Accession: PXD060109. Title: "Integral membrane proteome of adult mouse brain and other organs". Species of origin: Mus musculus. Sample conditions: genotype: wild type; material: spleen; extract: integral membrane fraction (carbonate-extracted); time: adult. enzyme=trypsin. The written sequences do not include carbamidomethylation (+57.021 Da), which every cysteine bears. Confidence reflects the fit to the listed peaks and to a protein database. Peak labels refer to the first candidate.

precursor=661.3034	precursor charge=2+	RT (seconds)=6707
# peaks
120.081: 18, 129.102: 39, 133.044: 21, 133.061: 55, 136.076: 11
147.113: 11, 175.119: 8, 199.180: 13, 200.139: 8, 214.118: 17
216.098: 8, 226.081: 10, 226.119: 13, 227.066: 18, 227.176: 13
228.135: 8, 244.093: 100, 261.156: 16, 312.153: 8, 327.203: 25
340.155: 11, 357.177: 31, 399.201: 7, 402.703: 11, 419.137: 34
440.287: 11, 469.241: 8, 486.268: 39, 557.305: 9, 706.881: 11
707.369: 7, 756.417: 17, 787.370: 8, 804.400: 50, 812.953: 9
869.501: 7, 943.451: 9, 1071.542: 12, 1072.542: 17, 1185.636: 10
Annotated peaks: 147.113 -> y1 +K | 261.156 -> y2 +N | 804.400 -> y7 | 402.703 -> y7++ | 419.137 -> b3 +[-17.0265]-QFC | 129.102 -> y1-H2O | 787.370 -> y7-NH3 | 120.081 -> imm F | 133.044 -> imm C(cam)
Shortlist:
1. [-17.0265]-QFCVPGFQNNK	0.90
Formula: C59H84N16O17S; Calculated mass: 1320.5921 Da; Precursor mass error: +0.1 ppm; Intensity explained: 28%; Cleavages seen: 4 of 10; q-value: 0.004; Observed mass: 1320.592 Da